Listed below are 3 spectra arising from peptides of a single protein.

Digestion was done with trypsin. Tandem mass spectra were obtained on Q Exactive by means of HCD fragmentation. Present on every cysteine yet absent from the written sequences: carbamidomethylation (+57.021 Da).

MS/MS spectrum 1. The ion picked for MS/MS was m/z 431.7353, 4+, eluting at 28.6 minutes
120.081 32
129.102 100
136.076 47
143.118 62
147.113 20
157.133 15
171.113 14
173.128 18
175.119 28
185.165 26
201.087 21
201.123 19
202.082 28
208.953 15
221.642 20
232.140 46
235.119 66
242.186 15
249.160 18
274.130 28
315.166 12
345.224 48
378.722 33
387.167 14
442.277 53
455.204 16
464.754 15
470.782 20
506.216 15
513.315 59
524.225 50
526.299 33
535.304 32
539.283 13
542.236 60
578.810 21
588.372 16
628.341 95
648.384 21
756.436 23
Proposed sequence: HPGYSIEALKDAPLGR [secure, 99%]
Assignments:
136.076	immonium Y
143.118	internal LG-CO
171.113	internal LG
173.128	internal SI-CO
175.119	y1+
201.087	internal EA
201.123	internal SI
221.642	y4++
232.140	y2+
235.119	b2+
242.186	internal LK
274.130	b3-H2O+
315.166	internal KDA
345.224	y3+
378.722	y7++
442.277	y4+
455.204	b4+
470.782	y9++
513.315	y5+
524.225	b5-H2O+
526.299	y10-H2O++
535.304	y10++
542.236	b5+
628.341	y6+
756.436	y7+

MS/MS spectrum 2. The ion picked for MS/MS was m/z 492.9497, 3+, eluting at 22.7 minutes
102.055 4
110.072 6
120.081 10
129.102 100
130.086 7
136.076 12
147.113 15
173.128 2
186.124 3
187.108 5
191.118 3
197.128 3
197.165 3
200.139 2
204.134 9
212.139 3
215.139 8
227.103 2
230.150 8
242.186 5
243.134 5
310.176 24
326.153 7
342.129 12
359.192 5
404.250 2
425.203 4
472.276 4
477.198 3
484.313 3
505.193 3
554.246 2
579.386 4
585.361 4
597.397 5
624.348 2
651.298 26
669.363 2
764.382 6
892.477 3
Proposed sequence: TKEILKLPEDYK [secure, 99%]
Assignments:
102.055	immonium E
129.102	y1-H2O+
130.086	y1-NH3+
136.076	immonium Y
147.113	y1+
212.139	b2-H2O+
230.150	b2+
310.176	y2+
326.153	y5++
342.129	internal PED
359.192	b3+
425.203	y3+
472.276	b4+
484.313	internal KEIL
505.193	internal PEDY
554.246	y4+
585.361	b5+
624.348	y10++
651.298	y5+
764.382	y6+
892.477	y7+

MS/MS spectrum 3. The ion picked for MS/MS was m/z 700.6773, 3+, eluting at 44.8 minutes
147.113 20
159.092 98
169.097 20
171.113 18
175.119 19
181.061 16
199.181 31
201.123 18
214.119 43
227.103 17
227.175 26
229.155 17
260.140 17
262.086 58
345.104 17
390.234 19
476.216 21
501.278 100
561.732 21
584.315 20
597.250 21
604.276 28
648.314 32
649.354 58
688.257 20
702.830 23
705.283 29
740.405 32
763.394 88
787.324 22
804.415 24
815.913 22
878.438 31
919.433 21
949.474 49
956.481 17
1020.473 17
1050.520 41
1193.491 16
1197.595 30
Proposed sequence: VNFDNDVVFTWNGTTSGVK [secure, 99%]
Assignments:
147.113	y1+
159.092	immonium W
214.119	b2+
229.155	y2-NH3+
345.104	internal DND
390.234	y4+
476.216	b4+
649.354	y7+
688.257	b6-NH3+
705.283	b6+
763.394	y8+
787.324	b7-NH3+
949.474	y9+
1050.520	y10+
1197.595	y11+

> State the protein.
phosphoserine transaminase (Cthe_0295, A3DC54, Acetivibrio thermocellus).

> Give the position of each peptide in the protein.
HPGYSIEALKDAPLGR (20-35), TKEILKLPEDYK (53-64), VNFDNDVVFTWNGTTSGVK (130-148).

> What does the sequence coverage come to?
13% of the sequence (47 out of 372 residues).